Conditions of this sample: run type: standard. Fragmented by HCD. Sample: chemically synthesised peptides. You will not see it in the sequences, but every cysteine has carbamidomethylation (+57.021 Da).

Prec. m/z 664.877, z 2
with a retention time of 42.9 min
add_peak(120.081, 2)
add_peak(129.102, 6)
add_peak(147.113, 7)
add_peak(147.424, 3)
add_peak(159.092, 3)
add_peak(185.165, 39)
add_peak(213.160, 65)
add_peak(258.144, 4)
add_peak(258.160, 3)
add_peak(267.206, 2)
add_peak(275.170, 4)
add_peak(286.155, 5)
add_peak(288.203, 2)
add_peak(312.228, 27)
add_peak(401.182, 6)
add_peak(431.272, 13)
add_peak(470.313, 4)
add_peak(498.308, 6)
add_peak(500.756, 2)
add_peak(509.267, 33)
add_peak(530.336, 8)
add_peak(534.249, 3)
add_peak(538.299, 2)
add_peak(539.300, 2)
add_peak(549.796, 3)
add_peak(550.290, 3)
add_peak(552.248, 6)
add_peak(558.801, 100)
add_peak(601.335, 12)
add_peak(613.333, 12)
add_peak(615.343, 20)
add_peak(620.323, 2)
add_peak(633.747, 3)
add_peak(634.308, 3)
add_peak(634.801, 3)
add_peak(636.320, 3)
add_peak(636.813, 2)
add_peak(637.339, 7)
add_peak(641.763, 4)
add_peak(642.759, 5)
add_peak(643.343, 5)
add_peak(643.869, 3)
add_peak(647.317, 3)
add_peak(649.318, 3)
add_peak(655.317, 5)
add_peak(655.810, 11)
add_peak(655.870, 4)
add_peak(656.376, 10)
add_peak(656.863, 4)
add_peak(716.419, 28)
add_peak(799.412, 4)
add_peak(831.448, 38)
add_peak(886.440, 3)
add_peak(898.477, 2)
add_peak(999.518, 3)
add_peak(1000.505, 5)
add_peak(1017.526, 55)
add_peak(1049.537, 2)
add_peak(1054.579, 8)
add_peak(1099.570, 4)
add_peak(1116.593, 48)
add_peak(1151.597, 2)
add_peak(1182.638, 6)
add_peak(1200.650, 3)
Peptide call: VIVWDWVRQK
Probability correct: 99%
Mods: none
Residues whose order the peaks leave open: none
Peak assignments:
add_peak(120.081, 2) [unassigned]
add_peak(129.102, 6) [y1-H2O]
add_peak(147.113, 7) [y1]
add_peak(147.424, 3) [unassigned]
add_peak(159.092, 3) [imm W]
add_peak(185.165, 39) [a2]
add_peak(213.160, 65) [b2]
add_peak(258.144, 4) [y2-NH3]
add_peak(258.160, 3) [VW-CO internal]
add_peak(267.206, 2) [unassigned]
add_peak(275.170, 4) [y2]
add_peak(286.155, 5) [VW internal]
add_peak(288.203, 2) [unassigned]
add_peak(312.228, 27) [b3]
add_peak(401.182, 6) [VWD internal]
add_peak(431.272, 13) [y3]
add_peak(470.313, 4) [a4]
add_peak(498.308, 6) [b4]
add_peak(500.756, 2) [y7-NH3 2+]
add_peak(509.267, 33) [y7 2+]
add_peak(530.336, 8) [y4]
add_peak(534.249, 3) [unassigned]
add_peak(538.299, 2) [unassigned]
add_peak(539.300, 2) [unassigned]
add_peak(549.796, 3) [y8-H2O 2+]
add_peak(550.290, 3) [y8-NH3 2+]
add_peak(552.248, 6) [unassigned]
add_peak(558.801, 100) [y8 2+]
add_peak(601.335, 12) [unassigned]
add_peak(613.333, 12) [b5]
add_peak(615.343, 20) [y9 2+]
add_peak(620.323, 2) [unassigned]
add_peak(633.747, 3) [unassigned]
add_peak(634.308, 3) [unassigned]
add_peak(634.801, 3) [unassigned]
add_peak(636.320, 3) [unassigned]
add_peak(636.813, 2) [unassigned]
add_peak(637.339, 7) [unassigned]
add_peak(641.763, 4) [unassigned]
add_peak(642.759, 5) [unassigned]
add_peak(643.343, 5) [unassigned]
add_peak(643.869, 3) [unassigned]
add_peak(647.317, 3) [unassigned]
add_peak(649.318, 3) [unassigned]
add_peak(655.317, 5) [unassigned]
add_peak(655.810, 11) [unassigned]
add_peak(655.870, 4) [parent-H2O 2+]
add_peak(656.376, 10) [unassigned]
add_peak(656.863, 4) [unassigned]
add_peak(716.419, 28) [y5]
add_peak(799.412, 4) [b6]
add_peak(831.448, 38) [y6]
add_peak(886.440, 3) [unassigned]
add_peak(898.477, 2) [b7]
add_peak(999.518, 3) [y7-H2O]
add_peak(1000.505, 5) [y7-NH3]
add_peak(1017.526, 55) [y7]
add_peak(1049.537, 2) [unassigned]
add_peak(1054.579, 8) [b8]
add_peak(1099.570, 4) [y8-NH3]
add_peak(1116.593, 48) [y8]
add_peak(1151.597, 2) [unassigned]
add_peak(1182.638, 6) [b9]
add_peak(1200.650, 3) [unassigned]